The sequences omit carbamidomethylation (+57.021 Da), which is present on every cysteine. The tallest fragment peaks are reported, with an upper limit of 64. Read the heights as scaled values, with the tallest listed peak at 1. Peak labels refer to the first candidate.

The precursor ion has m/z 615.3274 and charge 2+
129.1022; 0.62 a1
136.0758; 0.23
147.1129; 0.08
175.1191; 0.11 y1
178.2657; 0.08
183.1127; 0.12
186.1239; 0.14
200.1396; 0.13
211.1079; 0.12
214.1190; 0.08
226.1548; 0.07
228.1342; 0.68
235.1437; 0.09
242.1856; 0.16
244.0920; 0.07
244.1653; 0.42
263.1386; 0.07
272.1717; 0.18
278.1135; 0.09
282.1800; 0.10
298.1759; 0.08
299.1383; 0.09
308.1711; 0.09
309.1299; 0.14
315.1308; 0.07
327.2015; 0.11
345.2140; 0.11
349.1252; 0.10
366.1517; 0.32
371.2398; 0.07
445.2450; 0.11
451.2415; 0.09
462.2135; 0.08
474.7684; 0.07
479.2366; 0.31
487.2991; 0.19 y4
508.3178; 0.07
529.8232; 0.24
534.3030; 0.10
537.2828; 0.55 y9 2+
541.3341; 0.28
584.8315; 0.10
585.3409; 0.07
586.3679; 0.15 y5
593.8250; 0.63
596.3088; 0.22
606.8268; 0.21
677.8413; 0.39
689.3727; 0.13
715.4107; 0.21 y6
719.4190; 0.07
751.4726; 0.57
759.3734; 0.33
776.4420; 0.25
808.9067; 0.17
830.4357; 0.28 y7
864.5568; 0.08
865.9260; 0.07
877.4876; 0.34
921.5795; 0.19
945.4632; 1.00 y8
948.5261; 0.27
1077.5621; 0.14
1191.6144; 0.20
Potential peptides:
* [+43.0058]-LKDDEVAQLR (confidence 85%)
Molecular formula: C51H88N16O19; Monoisotopic mass: 1228.6412 Da; Mass error: -0.7 ppm; Cleavages seen: 7 of 9; Protein: L-lactate dehydrogenase B chain (Ldhb, P16125); Residues: 309-318; Neutral mass: 1228.640 Da

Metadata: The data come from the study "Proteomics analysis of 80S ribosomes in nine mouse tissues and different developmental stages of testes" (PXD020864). The sample under study is from Mus musculus. Recorded for this sample: material: kidney; time: adult; extract: 80S ribosome (monosome) proteins. For digestion, trypsin was used. MS/MS on Orbitrap Fusion Lumos, fragmentation by HCD.